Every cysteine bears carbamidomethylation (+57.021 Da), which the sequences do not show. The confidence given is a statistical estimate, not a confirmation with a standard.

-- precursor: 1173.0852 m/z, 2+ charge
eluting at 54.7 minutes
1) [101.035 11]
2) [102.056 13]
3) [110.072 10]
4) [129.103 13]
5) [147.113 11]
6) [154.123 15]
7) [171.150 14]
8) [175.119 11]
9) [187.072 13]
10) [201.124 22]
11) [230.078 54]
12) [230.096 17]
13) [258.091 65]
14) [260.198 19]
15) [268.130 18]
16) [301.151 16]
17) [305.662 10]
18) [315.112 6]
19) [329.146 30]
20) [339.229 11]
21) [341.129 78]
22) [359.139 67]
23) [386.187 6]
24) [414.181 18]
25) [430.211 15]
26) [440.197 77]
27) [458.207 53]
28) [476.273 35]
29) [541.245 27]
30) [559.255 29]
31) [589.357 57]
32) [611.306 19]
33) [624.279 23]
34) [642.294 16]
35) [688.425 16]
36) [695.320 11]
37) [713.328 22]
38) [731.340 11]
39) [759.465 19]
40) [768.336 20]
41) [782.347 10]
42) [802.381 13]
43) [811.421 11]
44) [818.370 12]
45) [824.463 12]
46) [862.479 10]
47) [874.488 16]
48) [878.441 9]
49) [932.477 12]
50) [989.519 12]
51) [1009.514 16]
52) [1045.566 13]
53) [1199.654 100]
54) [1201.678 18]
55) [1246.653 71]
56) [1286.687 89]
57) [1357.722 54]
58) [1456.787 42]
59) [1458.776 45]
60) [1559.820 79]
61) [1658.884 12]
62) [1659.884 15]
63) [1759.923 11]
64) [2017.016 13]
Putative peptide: [+43.0058]-GEVPCTVTTASPLDDAVLSELK 0.70
Observed mass: 2344.156 Da
Peaks accounted for: 101.035 [b1], 102.056 [Imm-E], 129.103 [y1-H2O], 147.113 [y1], 187.072 [internal DA], 201.124 [internal TV], 230.078 [b2], 230.096 [internal PC-CO], 258.091 [internal PC], 260.198 [y2], 301.151 [a3], 329.146 [b3], 341.129 [internal PCT-H2O], 359.139 [internal PCT], 458.207 [internal VPCT], 476.273 [y4], 559.255 [internal PCTVT], 589.357 [y5], 611.306 [internal PLDDAV], 688.425 [y6], 759.465 [y7], 768.336 [b7-H2O], 874.488 [y8], 989.519 [y9], 1199.654 [y11], 1286.687 [y12], 1357.722 [y13], 1458.776 [y14], 1559.820 [y15], 1658.884 [y16], 1659.884 [y16+i], 1759.923 [y17], 2017.016 [y19]

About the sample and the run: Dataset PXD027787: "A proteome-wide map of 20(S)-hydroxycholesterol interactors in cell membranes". The biological source of the sample is Mus musculus. Enzyme: trypsin. Fragmentation type: HCD.